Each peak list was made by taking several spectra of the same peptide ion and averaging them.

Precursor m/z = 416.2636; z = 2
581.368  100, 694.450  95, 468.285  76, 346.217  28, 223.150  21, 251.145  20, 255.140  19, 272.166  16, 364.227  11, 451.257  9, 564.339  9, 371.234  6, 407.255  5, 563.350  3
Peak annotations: {"a2": 223.150, "b2": 251.145, "y2-NH3": 255.140, "y2": 272.166, "b3-H2O": 346.217, "b3": 364.227, "y3": 371.234, "precursor-H2O++": 407.255, "y4-NH3": 451.257, "y4": 468.285, "y5-NH3": 564.339, "y5": 581.368, "y6": 694.450}
First choice: HLLPVPR - 99%
Modified residues: none
Molecular formula: C39H66N12O8
Cleavages seen: 5 of 6

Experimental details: Species sampled: Zea mays. Ions fragmented via CID.